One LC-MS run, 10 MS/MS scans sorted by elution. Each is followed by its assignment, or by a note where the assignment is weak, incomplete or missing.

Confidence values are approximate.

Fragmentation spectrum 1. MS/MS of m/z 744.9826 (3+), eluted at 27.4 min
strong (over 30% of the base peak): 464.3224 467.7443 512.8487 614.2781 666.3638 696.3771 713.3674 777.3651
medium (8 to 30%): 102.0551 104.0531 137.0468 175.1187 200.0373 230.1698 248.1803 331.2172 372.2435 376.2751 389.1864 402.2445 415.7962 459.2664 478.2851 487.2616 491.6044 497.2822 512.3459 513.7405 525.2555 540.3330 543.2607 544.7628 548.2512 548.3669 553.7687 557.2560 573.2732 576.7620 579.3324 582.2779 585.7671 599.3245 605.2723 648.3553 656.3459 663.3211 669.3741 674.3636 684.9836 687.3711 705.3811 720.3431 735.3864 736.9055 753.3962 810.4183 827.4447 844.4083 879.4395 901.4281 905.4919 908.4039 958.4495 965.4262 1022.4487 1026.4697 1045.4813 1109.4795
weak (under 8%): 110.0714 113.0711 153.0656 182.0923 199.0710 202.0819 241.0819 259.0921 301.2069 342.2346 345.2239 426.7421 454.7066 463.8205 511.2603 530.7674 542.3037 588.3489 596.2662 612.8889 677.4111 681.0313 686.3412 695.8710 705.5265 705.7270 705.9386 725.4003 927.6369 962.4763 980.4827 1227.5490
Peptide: (+229.16)-TFTSSGS(+79.97)M(+15.99)SGGMGGGM(+15.99)GGGIR - 98%
Modified residues: a TMT 6/10/11-plex tag on the N-terminus, phosphorylation on S7, oxidation on M8 and oxidation on M16; Molecular formula: C82[13C]4H143N25[15N]O35PS3; Share of listed intensity explained: 45%; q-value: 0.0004; Taxon: Danio rerio; Observed mass: 2231.926 Da
Interpreted peaks: [(104.0531, "immonium M"), (175.1187, "y1"), (202.0819, "internal-SGG"), (230.1698, "tag ion"), (331.2172, "b1"), (345.2239, "y3"), (389.1864, "y9^2+"), (402.2445, "y4"), (454.7066, "y10^2+"), (459.2664, "y5"), (478.2851, "b2"), (542.3037, "y6-CH4SO"), (579.3324, "b3"), (599.3245, "y7-CH4SO"), (648.3553, "b4-H2O"), (656.3459, "y8-CH4SO"), (663.3211, "y7"), (666.3638, "b4"), (713.3674, "y9-CH4SO"), (720.3431, "y8"), (725.4003, "a5"), (735.3864, "b5-H2O"), (753.3962, "b5"), (777.3651, "y9"), (810.4183, "b6"), (844.4083, "y10-CH4SO"), (879.4395, "b7-H3PO4"), (901.4281, "y11-CH4SO"), (908.4039, "y10"), (958.4495, "y12-CH4SO"), (965.4262, "y11"), (1022.4487, "y12"), (1026.4697, "b8-H3PO4"), (1045.4813, "y13-CH4SO"), (1109.4795, "y13"), (1227.5490, "b11-H3PO4")]

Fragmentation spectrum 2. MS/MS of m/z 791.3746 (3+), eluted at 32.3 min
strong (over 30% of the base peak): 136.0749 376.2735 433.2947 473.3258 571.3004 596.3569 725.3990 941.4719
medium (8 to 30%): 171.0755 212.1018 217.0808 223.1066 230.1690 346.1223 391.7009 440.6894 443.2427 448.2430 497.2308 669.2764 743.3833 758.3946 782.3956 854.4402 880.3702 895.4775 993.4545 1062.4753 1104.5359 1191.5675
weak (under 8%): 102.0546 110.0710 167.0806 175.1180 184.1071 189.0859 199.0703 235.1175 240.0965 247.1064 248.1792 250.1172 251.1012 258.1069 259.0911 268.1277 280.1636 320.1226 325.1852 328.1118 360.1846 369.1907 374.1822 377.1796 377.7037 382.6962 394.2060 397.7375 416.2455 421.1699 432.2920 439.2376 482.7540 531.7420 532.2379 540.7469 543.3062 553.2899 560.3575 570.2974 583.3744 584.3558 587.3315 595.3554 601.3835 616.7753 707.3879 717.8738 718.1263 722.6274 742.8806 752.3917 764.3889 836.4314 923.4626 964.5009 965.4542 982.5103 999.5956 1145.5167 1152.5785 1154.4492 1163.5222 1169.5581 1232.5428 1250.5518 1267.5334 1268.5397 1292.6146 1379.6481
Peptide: (+229.16)-GSS(+79.97)QPNLSTSYSEEYGK(+229.16) - 75%; alternatively (+229.16)-GS(+79.97)SQPNLSTSYSEEYGK(+229.16) - 20%
Taxon: Danio rerio; Observed mass: 2371.102 Da
Interpreted peaks (top candidate): [(102.0546, "immonium E"), (136.0749, "immonium Y"), (171.0755, "internal-ST-H2O"), (184.1071, "internal-PN-CO"), (189.0859, "internal-ST"), (199.0703, "internal-SE-H2O"), (212.1018, "internal-PN"), (217.0808, "internal-SE"), (223.1066, "internal-SY-CO"), (230.1690, "tag ion"), (251.1012, "internal-SY"), (259.0911, "internal-EE"), (325.1852, "internal-PNL"), (328.1118, "internal-SEE-H2O"), (346.1223, "internal-SEE"), (376.2735, "y1"), (433.2947, "y2"), (443.2427, "b3-H3PO4"), (571.3004, "b4-H3PO4"), (596.3569, "y3"), (669.2764, "b4"), (707.3879, "y4-H2O"), (725.3990, "y4"), (782.3956, "b6-H3PO4"), (836.4314, "y5-H2O"), (854.4402, "y5"), (880.3702, "b6"), (895.4775, "b7-H3PO4"), (923.4626, "y6-H2O"), (941.4719, "y6"), (965.4542, "a7"), (982.5103, "b8-H3PO4"), (993.4545, "b7"), (1062.4753, "b8-H2O"), (1104.5359, "y7"), (1163.5222, "b9-H2O"), (1191.5675, "y8"), (1250.5518, "b10-H2O"), (1292.6146, "y9"), (1379.6481, "y10")]

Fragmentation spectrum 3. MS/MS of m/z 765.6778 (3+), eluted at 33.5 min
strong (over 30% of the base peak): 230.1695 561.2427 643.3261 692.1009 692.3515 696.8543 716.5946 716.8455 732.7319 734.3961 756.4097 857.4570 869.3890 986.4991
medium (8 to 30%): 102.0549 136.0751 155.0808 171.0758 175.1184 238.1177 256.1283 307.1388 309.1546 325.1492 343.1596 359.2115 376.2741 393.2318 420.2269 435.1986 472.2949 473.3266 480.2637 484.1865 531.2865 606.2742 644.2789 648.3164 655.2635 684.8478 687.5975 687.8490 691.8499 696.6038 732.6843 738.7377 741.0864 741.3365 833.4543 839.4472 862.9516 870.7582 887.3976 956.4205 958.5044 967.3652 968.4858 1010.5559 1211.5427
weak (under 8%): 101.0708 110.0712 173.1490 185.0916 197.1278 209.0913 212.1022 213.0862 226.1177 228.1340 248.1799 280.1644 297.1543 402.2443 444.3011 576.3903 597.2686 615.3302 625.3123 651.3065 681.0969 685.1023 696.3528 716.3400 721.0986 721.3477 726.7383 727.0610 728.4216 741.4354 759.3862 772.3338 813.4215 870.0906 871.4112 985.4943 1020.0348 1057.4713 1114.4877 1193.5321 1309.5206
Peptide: (+229.16)-YSYLTEPGTSPQT(+79.97)PC(+57.02)ER - 99%
Modified residues: a TMT 6/10/11-plex tag on the N-terminus, phosphorylation on T13 and carbamidomethylation on C15; Molecular formula: C93[13C]4H149N23[15N]O36PS; Share of listed intensity explained: 42%; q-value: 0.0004; Taxon: Danio rerio; Observed mass: 2294.012 Da
Interpreted peaks: [(101.0708, "immonium Q"), (102.0549, "immonium E"), (136.0751, "immonium Y"), (175.1184, "y1"), (230.1695, "tag ion"), (238.1177, "internal-PGT-H2O"), (256.1283, "internal-PGT"), (343.1596, "internal-PGTS"), (393.2318, "b1"), (435.1986, "y7-H3PO4^2+"), (480.2637, "b2"), (484.1865, "y7^2+"), (561.2427, "y4"), (606.2742, "y11-H3PO4^2+"), (615.3302, "a3"), (625.3123, "b3-H2O"), (643.3261, "b3"), (644.2789, "y5-H3PO4"), (655.2635, "y11^2+"), (756.4097, "b4"), (772.3338, "y6-H3PO4"), (839.4472, "b5-H2O"), (857.4570, "b5"), (869.3890, "y7-H3PO4"), (956.4205, "y8-H3PO4"), (958.5044, "a6"), (967.3652, "y7"), (968.4858, "b6-H2O"), (986.4991, "b6"), (1057.4713, "y9-H3PO4"), (1114.4877, "y10-H3PO4"), (1211.5427, "y11-H3PO4"), (1309.5206, "y11")]

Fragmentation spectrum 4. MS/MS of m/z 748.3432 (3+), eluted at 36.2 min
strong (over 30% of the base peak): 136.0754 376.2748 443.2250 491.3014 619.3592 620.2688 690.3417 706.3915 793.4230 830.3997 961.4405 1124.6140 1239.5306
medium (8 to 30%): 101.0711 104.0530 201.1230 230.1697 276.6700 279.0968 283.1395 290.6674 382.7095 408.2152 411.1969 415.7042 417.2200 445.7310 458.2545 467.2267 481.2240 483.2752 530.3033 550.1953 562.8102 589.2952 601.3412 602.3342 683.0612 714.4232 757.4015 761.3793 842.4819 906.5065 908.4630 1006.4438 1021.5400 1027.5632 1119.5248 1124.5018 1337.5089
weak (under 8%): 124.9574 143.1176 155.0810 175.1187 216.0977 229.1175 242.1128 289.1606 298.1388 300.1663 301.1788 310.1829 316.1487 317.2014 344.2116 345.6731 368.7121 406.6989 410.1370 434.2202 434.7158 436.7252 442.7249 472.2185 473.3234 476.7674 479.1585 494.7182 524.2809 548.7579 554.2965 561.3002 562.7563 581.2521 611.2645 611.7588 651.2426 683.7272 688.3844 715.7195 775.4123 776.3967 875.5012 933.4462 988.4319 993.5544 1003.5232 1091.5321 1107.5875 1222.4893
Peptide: (+229.16)-NNMTAS(+79.97)MYDLSSQDK(+229.16) - 99%
Modified residues: a TMT 6/10/11-plex tag on the N-terminus, phosphorylation on S6 and a TMT 6/10/11-plex tag on K15; Molecular formula: C84[13C]8H150N21[15N]2O35PS2; Share of listed intensity explained: 52%; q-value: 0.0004; Taxon: Danio rerio; Observed mass: 2242.008 Da
Interpreted peaks: [(101.0711, "immonium Q"), (104.0530, "immonium M"), (136.0754, "immonium Y"), (201.1230, "internal-LS"), (216.0977, "internal-SQ"), (229.1175, "internal-DL"), (230.1697, "tag ion"), (279.0968, "internal-YD"), (298.1388, "internal-DLS-H2O"), (301.1788, "y3-H2O^2+"), (310.1829, "y3^2+"), (316.1487, "internal-DLS"), (344.2116, "b1"), (376.2748, "y1"), (410.1370, "internal-MYD"), (458.2545, "b2"), (491.3014, "y2"), (561.3002, "a3"), (589.2952, "b3"), (602.3342, "y3-NH3"), (619.3592, "y3"), (688.3844, "y4-H2O"), (690.3417, "b4"), (706.3915, "y4"), (761.3793, "b5"), (775.4123, "y5-H2O"), (776.3967, "y5-NH3"), (793.4230, "y5"), (830.3997, "b6-H3PO4"), (906.5065, "y6"), (961.4405, "b7-H3PO4"), (1003.5232, "y7-H2O"), (1021.5400, "y7"), (1124.5018, "b8-H3PO4"), (1222.4893, "b8"), (1239.5306, "b9-H3PO4"), (1337.5089, "b9")]

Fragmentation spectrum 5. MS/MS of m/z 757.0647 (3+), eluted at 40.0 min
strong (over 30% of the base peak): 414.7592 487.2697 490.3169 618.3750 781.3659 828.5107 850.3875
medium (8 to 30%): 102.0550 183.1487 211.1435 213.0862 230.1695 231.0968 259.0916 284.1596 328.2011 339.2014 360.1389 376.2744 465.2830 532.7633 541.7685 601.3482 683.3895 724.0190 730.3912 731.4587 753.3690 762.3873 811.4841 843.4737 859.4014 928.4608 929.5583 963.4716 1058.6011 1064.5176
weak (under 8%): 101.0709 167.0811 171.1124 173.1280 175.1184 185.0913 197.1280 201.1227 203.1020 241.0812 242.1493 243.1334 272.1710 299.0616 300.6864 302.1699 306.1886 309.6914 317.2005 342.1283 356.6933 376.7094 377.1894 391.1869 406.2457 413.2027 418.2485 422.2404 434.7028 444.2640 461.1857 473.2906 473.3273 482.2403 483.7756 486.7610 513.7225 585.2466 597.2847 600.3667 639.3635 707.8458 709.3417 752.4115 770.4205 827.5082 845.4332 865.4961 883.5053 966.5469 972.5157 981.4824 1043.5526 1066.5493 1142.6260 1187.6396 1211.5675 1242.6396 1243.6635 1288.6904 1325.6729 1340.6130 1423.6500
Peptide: (+229.16)-STS(+79.97)PVSLTEETPLQNK(+229.16) - 98%
Modified residues: a TMT 6/10/11-plex tag on the N-terminus, phosphorylation on S3 and a TMT 6/10/11-plex tag on K16; Molecular formula: C89[13C]8H164N21[15N]2O36P; Share of listed intensity explained: 74%; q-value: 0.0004; Taxon: Danio rerio; Observed mass: 2268.172 Da
Interpreted peaks: [(101.0709, "immonium Q"), (102.0550, "immonium E"), (173.1280, "internal-SL-CO"), (183.1487, "internal-PL-CO"), (197.1280, "internal-PV"), (201.1227, "internal-SL"), (203.1020, "internal-TE-CO"), (211.1435, "internal-PL"), (213.0862, "internal-TE-H2O"), (230.1695, "tag ion"), (231.0968, "internal-TE"), (241.0812, "internal-EE-H2O"), (242.1493, "internal-LQ"), (259.0916, "internal-EE"), (284.1596, "internal-PVS"), (302.1699, "internal-SLT"), (309.6914, "y3^2+"), (317.2005, "b1"), (339.2014, "internal-PLQ"), (342.1283, "internal-TEE-H2O"), (360.1389, "internal-TEE"), (376.2744, "y1"), (406.2457, "y5-NH3^2+"), (414.7592, "y5^2+"), (418.2485, "b2"), (461.1857, "internal-TEET"), (465.2830, "y6^2+"), (473.2906, "y2-NH3"), (487.2697, "b3-H3PO4"), (490.3169, "y2"), (585.2466, "b3"), (600.3667, "y3-H2O"), (601.3482, "y3-NH3"), (618.3750, "y3"), (683.3895, "b5-H3PO4"), (731.4587, "y4"), (753.3690, "a5"), (770.4205, "b6-H3PO4"), (781.3659, "b5"), (811.4841, "y5-NH3"), (828.5107, "y5"), (850.3875, "b6-H2O"), (883.5053, "b7-H3PO4"), (929.5583, "y6"), (963.4716, "b7-H2O"), (981.4824, "b7"), (1058.6011, "y7"), (1064.5176, "b8-H2O"), (1187.6396, "y8"), (1211.5675, "b9"), (1242.6396, "b10-H3PO4"), (1288.6904, "y9"), (1340.6130, "b10"), (1423.6500, "b11-H2O")]

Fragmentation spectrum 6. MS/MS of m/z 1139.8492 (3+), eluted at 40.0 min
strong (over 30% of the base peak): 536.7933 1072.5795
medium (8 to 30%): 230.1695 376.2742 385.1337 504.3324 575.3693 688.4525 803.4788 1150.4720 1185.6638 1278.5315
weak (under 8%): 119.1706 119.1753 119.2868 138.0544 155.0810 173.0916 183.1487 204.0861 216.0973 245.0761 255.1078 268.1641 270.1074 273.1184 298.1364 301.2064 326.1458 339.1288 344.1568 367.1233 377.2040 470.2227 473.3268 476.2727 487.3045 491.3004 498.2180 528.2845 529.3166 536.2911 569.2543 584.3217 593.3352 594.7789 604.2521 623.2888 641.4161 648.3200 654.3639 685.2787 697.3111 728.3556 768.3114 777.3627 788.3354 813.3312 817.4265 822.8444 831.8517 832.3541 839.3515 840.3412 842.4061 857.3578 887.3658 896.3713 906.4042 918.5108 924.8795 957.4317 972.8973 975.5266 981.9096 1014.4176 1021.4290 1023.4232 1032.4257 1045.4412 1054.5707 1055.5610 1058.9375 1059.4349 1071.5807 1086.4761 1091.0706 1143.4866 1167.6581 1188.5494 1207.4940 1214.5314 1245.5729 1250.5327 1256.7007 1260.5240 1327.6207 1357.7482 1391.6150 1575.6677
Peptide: (+229.16)-M(+15.99)VGDEEDEGALS(+79.97)DSEGNTALPGDDLAQK(+229.16) - 90%; alternatively (+229.16)-M(+15.99)VGDEEDEGALSDS(+79.97)EGNTALPGDDLAQK(+229.16) - 10%
Modified residues: a TMT 6/10/11-plex tag on the N-terminus, oxidation on M1, phosphorylation on S12 and a TMT 6/10/11-plex tag on K28; Molecular formula: C131[13C]8H224N33[15N]2O60PS; Share of listed intensity explained: 77%; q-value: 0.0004; Taxon: Danio rerio; Observed mass: 3416.526 Da
Interpreted peaks (top candidate): [(155.0810, "internal-PG"), (173.0916, "internal-TA"), (216.0973, "internal-NT"), (230.1695, "tag ion"), (245.0761, "internal-DE"), (255.1078, "internal-GNT-H2O"), (268.1641, "internal-LPG"), (270.1074, "internal-PGD"), (273.1184, "internal-GNT"), (344.1568, "internal-GNTA"), (376.2742, "y1"), (377.2040, "b1"), (385.1337, "internal-PGDD"), (476.2727, "b2"), (487.3045, "y2-NH3"), (498.2180, "internal-PGDDL"), (504.3324, "y2"), (528.2845, "y8-NH3^2+"), (536.7933, "y8^2+"), (569.2543, "internal-PGDDLA"), (575.3693, "y3"), (584.3217, "b4-CH4SO"), (593.3352, "y9^2+"), (648.3200, "b4"), (688.4525, "y4"), (777.3627, "b5"), (803.4788, "y5"), (842.4061, "b6-CH4SO"), (906.4042, "b6"), (918.5108, "y6"), (957.4317, "b7-CH4SO"), (975.5266, "y7"), (1021.4290, "b7"), (1054.5707, "y8-H2O"), (1055.5610, "y8-NH3"), (1072.5795, "y8"), (1086.4761, "b8-CH4SO"), (1150.4720, "b8"), (1167.6581, "y9-H2O"), (1185.6638, "y9"), (1207.4940, "b9"), (1214.5314, "b10-CH4SO"), (1250.5327, "a10"), (1256.7007, "y10"), (1260.5240, "b10-H2O"), (1278.5315, "b10"), (1327.6207, "b11-CH4SO"), (1357.7482, "y11"), (1391.6150, "b11"), (1575.6677, "b13-H3PO4")]

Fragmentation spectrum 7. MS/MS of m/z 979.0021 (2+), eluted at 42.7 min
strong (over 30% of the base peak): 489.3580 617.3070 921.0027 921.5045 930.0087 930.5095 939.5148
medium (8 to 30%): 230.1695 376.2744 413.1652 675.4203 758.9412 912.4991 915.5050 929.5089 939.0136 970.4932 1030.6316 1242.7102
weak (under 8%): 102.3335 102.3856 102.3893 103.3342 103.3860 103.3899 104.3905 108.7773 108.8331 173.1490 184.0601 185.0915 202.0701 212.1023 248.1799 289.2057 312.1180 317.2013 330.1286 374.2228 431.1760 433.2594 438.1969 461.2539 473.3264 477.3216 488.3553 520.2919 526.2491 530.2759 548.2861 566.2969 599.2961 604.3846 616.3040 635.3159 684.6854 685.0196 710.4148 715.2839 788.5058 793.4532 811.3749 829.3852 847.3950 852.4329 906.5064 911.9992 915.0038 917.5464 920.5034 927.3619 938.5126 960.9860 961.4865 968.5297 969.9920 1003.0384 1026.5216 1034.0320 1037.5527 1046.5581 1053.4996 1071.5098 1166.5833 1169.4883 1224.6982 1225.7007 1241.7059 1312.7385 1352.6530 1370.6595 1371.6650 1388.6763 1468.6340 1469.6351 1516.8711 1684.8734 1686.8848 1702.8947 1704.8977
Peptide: (+229.16)-SGSSS(+79.97)PDLEIADLK(+229.16) - 98%
Modified residues: a TMT 6/10/11-plex tag on the N-terminus, phosphorylation on S5 and a TMT 6/10/11-plex tag on K14; Molecular formula: C75[13C]8H140N17[15N]2O32P; Share of listed intensity explained: 39%; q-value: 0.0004; Observed mass: 1955.990 Da
Interpreted peaks: [(230.1695, "tag ion"), (289.2057, "a1"), (317.2013, "b1"), (374.2228, "b2"), (376.2744, "y1"), (433.2594, "a3"), (461.2539, "b3"), (489.3580, "y2"), (520.2919, "a4"), (530.2759, "b4-H2O"), (548.2861, "b4"), (604.3846, "y3"), (617.3070, "b5-H3PO4"), (675.4203, "y4"), (715.2839, "b5"), (788.5058, "y5"), (829.3852, "b7-H3PO4"), (917.5464, "y6"), (927.3619, "b7"), (930.0087, "parent-H3PO4^2+"), (969.9920, "parent-H2O^2+"), (970.4932, "parent-H2O^2+ isotope"), (1030.6316, "y7"), (1071.5098, "b9-H3PO4"), (1169.4883, "b9"), (1224.6982, "y9-H2O"), (1225.7007, "y9-H2O isotope"), (1242.7102, "y9"), (1370.6595, "b12-H3PO4"), (1371.6650, "b12-H3PO4 isotope"), (1468.6340, "b12"), (1469.6351, "b12 isotope")]

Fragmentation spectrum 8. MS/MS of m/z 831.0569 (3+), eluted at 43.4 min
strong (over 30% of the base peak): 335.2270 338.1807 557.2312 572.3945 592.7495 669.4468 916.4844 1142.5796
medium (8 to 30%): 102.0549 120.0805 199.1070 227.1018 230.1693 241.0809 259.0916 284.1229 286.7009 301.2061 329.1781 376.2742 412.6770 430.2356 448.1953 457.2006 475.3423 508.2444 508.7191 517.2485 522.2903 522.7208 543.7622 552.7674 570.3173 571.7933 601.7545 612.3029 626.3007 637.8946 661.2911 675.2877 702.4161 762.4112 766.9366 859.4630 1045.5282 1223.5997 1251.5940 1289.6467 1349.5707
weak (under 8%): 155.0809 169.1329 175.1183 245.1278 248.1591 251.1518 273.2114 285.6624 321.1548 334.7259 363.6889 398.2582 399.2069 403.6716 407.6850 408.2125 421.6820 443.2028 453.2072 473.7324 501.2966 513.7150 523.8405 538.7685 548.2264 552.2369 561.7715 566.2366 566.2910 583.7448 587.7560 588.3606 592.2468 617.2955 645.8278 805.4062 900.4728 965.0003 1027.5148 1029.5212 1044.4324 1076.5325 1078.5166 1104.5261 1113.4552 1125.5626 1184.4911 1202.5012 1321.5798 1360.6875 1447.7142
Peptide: (+229.16)-RDS(+79.97)SSAMSAFPEGPPVLDYR - 90%; alternatively (+229.16)-RDSS(+79.97)SAMSAFPEGPPVLDYR - 10%
Modified residues: a TMT 6/10/11-plex tag on the N-terminus and phosphorylation on S3; Molecular formula: C102[13C]4H165N27[15N]O37PS; Share of listed intensity explained: 65%; Taxon: Danio rerio; Observed mass: 2490.149 Da
Interpreted peaks (top candidate): [(102.0549, "immonium E"), (120.0805, "immonium F"), (155.0809, "internal-GP"), (175.1183, "y1"), (199.1070, "internal-PE-CO"), (227.1018, "internal-PE"), (230.1693, "tag ion"), (245.1278, "internal-FP"), (251.1518, "b2^2+"), (284.1229, "internal-PEG"), (285.6624, "b3-H3PO4^2+"), (321.1548, "y2-NH3"), (329.1781, "b4-H3PO4^2+"), (338.1807, "y2"), (408.2125, "b6-H3PO4^2+"), (412.6770, "b5-H2O^2+"), (421.6820, "b5^2+"), (430.2356, "y7^2+"), (448.1953, "b6-H2O^2+"), (453.2072, "y3"), (457.2006, "b6^2+"), (473.7324, "b7-H3PO4^2+"), (501.2966, "b2"), (513.7150, "b7-H2O^2+"), (517.2485, "b8-H3PO4^2+"), (522.2903, "internal-PPVLD"), (522.7208, "b7^2+"), (552.7674, "b9-H3PO4^2+"), (557.2312, "b8-H2O^2+"), (566.2366, "b8^2+"), (566.2910, "y4"), (570.3173, "b3-H3PO4"), (571.7933, "y10^2+"), (592.7495, "b9-H2O^2+"), (601.7545, "b9^2+"), (626.3007, "b10-H3PO4^2+"), (675.2877, "b10^2+"), (762.4112, "y6"), (859.4630, "y7"), (916.4844, "y8"), (1027.5148, "y9-H2O"), (1044.4324, "b7"), (1045.5282, "y9"), (1104.5261, "b9-H3PO4"), (1113.4552, "b8-H2O"), (1125.5626, "y10-NH3"), (1142.5796, "y10"), (1184.4911, "b9-H2O"), (1202.5012, "b9"), (1251.5940, "b10-H3PO4"), (1289.6467, "y11"), (1321.5798, "a10"), (1349.5707, "b10"), (1360.6875, "y12"), (1447.7142, "y13")]

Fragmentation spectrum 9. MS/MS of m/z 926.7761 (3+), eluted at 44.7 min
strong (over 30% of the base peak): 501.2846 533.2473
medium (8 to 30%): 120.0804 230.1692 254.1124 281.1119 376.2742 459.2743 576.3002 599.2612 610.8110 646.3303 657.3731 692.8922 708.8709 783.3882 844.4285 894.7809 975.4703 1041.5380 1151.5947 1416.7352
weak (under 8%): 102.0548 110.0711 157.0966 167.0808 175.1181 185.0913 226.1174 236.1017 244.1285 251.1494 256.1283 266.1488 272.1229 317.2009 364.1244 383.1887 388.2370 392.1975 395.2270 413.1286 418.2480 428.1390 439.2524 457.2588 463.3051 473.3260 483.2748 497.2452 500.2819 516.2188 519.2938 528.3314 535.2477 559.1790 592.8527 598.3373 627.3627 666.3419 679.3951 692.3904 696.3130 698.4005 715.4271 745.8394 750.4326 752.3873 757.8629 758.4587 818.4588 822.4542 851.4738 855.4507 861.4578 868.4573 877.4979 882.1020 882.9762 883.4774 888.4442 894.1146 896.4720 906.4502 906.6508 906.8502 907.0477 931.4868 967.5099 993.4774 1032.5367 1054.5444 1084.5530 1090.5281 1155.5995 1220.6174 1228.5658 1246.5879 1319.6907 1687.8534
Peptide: (+229.16)-STT(+79.97)PPLSPSSPVS(+79.97)PSALHLPTC(+57.02)R - 98%
Modified residues: a TMT 6/10/11-plex tag on the N-terminus, phosphorylation on T3, phosphorylation on S13 and carbamidomethylation on C22; Molecular formula: C111[13C]4H191N30[15N]O42P2S; Share of listed intensity explained: 62%; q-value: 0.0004; Taxon: Danio rerio; Observed mass: 2777.306 Da
Interpreted peaks: [(110.0711, "immonium H"), (157.0966, "internal-SP-CO"), (167.0808, "internal-SP-H2O"), (175.1181, "y1"), (185.0913, "internal-SP"), (230.1692, "tag ion"), (251.1494, "internal-LH"), (254.1124, "internal-SPS-H2O"), (256.1283, "internal-PSA"), (272.1229, "internal-SPS"), (317.2009, "b1"), (364.1244, "internal-PVS(+79.97)"), (383.1887, "y6-H2O^2+"), (392.1975, "y6^2+"), (395.2270, "internal-PPLS"), (418.2480, "b2"), (501.2846, "b3-H3PO4"), (516.2188, "y4-NH3"), (533.2473, "y4"), (576.3002, "y10^2+"), (598.3373, "b4-H3PO4"), (599.2612, "b3"), (610.8110, "y11-H3PO4^2+"), (646.3303, "y5"), (696.3130, "b4"), (708.8709, "y13-H3PO4^2+"), (752.3873, "y14-H3PO4^2+"), (757.8629, "y13^2+"), (783.3882, "y6"), (844.4285, "y16-H3PO4^2+"), (888.4442, "b6-H2O"), (894.1146, "parent-H3PO4^3+"), (896.4720, "y7"), (906.4502, "b6"), (967.5099, "y8"), (975.4703, "b7-H2O"), (993.4774, "b7"), (1041.5380, "y20-H3PO4^2+"), (1054.5444, "y9"), (1090.5281, "b8"), (1151.5947, "y10"), (1220.6174, "y11-H3PO4"), (1246.5879, "b10-H2O"), (1319.6907, "y12-H3PO4"), (1416.7352, "y13-H3PO4"), (1687.8534, "y16-H3PO4")]

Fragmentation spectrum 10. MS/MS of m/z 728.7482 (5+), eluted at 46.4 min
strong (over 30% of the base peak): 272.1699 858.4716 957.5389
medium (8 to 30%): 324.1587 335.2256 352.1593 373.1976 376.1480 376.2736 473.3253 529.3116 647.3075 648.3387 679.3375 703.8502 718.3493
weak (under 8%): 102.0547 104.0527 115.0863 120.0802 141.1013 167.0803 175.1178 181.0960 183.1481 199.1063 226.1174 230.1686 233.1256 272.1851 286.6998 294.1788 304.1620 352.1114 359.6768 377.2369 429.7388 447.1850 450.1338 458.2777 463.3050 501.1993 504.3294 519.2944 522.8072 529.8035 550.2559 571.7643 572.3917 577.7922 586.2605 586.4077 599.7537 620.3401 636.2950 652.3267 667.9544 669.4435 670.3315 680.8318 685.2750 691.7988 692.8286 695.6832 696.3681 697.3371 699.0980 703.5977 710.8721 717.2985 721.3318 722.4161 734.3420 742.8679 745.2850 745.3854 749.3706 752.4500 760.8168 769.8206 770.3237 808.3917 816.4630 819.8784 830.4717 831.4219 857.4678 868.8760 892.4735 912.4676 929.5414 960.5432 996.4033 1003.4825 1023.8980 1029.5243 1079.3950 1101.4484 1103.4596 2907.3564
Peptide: (+229.16)-TTSEPLVPQGS(+79.97)PPTSSLS(+79.97)PPSSSPTIAPYDPR - 45%; alternatively (+229.16)-TTSEPLVPQGS(+79.97)PPTSS(+79.97)LSPPSSSPTIAPYDPR - 10%; alternatively (+229.16)-TTSEPLVPQGS(+79.97)PPTS(+79.97)SLSPPSSSPTIAPYDPR - 10%
Observed mass: 3638.705 Da
Interpreted peaks (top candidate): [(102.0547, "immonium E"), (175.1178, "y1"), (181.0960, "internal-PT-H2O"), (199.1063, "internal-PT"), (226.1174, "internal-PQ"), (230.1686, "tag ion"), (272.1699, "y2"), (324.1587, "y5^2+"), (359.6768, "y6^2+"), (376.1480, "internal-PYD"), (447.1850, "internal-APYD"), (450.1338, "internal-PQGS(+79.97)"), (519.2944, "b3"), (550.2559, "y4"), (620.3401, "a4"), (647.3075, "y5"), (648.3387, "b4"), (718.3493, "y6"), (742.8679, "y14^2+"), (745.3854, "b5"), (830.4717, "a6"), (858.4716, "b6"), (929.5414, "a7"), (957.5389, "b7"), (1029.5243, "y9")]

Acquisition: Species of origin: Danio rerio. Sample details: material: liver; extract: IMAC phosphopeptide enrichment; tmt mix: wild type and elovl6 knockout livers. Proteins were cut into peptides with trypsin. These are HCD spectra acquired on Q Exactive Plus.